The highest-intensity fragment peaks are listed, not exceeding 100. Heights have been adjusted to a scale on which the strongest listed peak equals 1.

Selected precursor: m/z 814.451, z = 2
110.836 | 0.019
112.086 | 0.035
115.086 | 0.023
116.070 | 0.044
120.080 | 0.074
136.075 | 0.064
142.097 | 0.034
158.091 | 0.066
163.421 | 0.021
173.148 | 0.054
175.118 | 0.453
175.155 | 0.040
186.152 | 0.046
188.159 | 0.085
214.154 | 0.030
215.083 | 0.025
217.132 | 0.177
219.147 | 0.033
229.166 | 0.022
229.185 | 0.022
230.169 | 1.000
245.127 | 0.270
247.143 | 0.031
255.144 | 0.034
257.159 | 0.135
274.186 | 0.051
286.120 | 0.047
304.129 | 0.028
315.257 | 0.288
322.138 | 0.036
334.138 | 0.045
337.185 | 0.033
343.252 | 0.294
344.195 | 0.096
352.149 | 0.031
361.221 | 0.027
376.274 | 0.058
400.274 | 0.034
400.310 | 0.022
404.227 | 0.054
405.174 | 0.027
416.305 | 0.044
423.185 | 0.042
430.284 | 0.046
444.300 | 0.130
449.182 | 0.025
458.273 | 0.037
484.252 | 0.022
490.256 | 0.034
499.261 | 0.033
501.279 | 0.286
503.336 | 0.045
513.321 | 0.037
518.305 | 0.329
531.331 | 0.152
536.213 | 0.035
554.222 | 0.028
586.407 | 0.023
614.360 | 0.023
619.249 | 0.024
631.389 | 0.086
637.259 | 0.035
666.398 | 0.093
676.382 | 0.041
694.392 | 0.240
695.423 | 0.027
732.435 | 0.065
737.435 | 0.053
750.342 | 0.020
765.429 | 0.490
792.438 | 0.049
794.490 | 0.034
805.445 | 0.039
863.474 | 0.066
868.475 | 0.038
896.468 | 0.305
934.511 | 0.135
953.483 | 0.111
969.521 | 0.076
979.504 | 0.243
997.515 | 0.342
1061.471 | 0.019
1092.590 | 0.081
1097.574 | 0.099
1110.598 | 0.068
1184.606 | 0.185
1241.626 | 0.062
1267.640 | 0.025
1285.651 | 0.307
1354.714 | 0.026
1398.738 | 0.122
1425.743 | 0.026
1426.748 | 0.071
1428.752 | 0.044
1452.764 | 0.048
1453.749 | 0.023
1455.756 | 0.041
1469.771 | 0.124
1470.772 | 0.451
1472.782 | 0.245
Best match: (tmt)-LTSYAMTIPFVR (very high)
Elemental formula: C73[13C]4H123N16[15N]O19S
Theoretical neutral mass: 1626.9006 Da
Explained intensity: 75%
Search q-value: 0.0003
Observed mass: 1626.887 Da
Residues the ladder does not order: P9-F10
Fragment matches: {"112.086": "Imm-R-NH3", "120.080": "Imm-F", "136.075": "Imm-Y", "158.091": "y1-NH3", "175.118": "y1", "217.132": "int(PF-CO)", "219.147": "int(FV-CO)", "230.169": "tag ion", "245.127": "int(PF)", "247.143": "int(FV)", "257.159": "y2-NH3", "274.186": "y2", "286.120": "int(AMT-H2O)", "304.129": "int(AMT)", "315.257": "a1", "322.138": "int(SYA)", "334.138": "int(TSY-H2O)", "343.252": "b1", "344.195": "int(PFV)", "352.149": "int(TSY)", "404.227": "y3-NH3", "416.305": "a2", "423.185": "int(TSYA)", "444.300": "b2", "501.279": "y4-NH3", "503.336": "a3", "513.321": "b3-H2O", "518.305": "y4", "531.331": "b3", "614.360": "y5-NH3", "631.389": "y5", "666.398": "a4", "676.382": "b4-H2O", "694.392": "b4", "732.435": "y6", "737.435": "a5", "765.429": "b5", "805.445": "p-H2O^2+", "863.474": "y7", "868.475": "a6", "896.468": "b6", "934.511": "y8", "969.521": "a7", "979.504": "b7-H2O", "997.515": "b7", "1092.590": "b8-H2O", "1097.574": "y9", "1110.598": "b8", "1184.606": "y10", "1267.640": "y11-H2O", "1285.651": "y11", "1354.714": "b10"}

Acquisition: The sample was digested using trypsin. Fragmentation technique: HCD.